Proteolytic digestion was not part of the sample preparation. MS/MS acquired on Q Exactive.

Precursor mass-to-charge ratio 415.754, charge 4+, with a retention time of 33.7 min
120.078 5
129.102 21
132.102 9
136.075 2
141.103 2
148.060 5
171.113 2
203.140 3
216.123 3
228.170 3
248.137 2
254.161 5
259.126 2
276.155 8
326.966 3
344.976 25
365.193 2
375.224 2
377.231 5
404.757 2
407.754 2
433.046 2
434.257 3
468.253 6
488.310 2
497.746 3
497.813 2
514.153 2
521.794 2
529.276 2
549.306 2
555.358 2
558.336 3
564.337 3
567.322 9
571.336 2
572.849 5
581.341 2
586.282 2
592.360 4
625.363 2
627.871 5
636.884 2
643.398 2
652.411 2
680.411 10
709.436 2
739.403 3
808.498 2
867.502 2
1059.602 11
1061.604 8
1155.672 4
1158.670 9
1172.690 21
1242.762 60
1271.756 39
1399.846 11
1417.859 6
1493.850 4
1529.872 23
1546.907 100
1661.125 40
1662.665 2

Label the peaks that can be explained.
- 148.060: y(1)+ +E
- 276.155: y(2)+ +K
- 375.224: y(3)+ +V
- 488.310: y(4)+ +L
- 625.363: y(5)+ +H
- 739.403: y(6)+ +N
- 867.502: y(7)+ +K
- 434.257: y(7)++
- 1546.907: y(13)+
- 581.341: b(5)+
- 680.411: b(6)+ +V
- 1172.690: b(10)+
- 643.398: b(11)++ +L
- 259.126: y(2)-NH3+
- 1529.872: y(13)-NH3+
- 1155.672: b(10)-NH3+
- 652.411: a(6)+
- 365.193: int. NHL
- 468.253: int. PRVD
- 567.322: int. PRVDV

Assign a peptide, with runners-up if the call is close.
IPRVDVLKNHLVKE [confident]

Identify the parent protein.
Serine/threonine-protein phosphatase 2B catalytic subunit beta isoform (PPP3CB, P16298), residues 49 to 62.